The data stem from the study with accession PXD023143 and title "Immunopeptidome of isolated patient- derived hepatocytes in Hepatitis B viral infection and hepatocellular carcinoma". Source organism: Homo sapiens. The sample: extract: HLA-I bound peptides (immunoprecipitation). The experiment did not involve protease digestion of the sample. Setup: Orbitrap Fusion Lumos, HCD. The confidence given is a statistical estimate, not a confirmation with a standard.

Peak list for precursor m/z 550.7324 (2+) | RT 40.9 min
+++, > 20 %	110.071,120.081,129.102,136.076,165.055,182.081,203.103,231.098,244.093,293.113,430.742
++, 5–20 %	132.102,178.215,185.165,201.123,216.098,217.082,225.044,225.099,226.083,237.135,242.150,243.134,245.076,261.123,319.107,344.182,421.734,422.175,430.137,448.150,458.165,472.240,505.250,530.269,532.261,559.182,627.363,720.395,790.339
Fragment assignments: y1 at 182.081, b2 at 231.098, b3 at 344.182, b4 at 472.240, b7 at 790.339, y2-H2O at 293.113, a2 at 203.103, NE-CO internal at 216.098, NE-H2O internal at 226.083, LQ internal at 242.150, EL internal at 243.134, NE internal at 244.093, GM(ox)N internal at 319.107, GM(ox)NE internal at 448.150, imm. Y at 136.076
Call: TELQGM(ox)NEY
Posterior probability: 99%
Modifications: oxidation on M6
Molecular formula: C45H69N11O19S
Monoisotopic mass: 1099.4492 Da
Share of listed intensity explained: 54%
Cleavages seen: 5 of 8
Protein: Chromodomain-helicase-DNA-binding protein 4 (CHD4, Q14839)
Position in protein: 1268-1276
Neutral mass: 1099.450 Da
Stretches of unproven order: T1-E2, G5-N7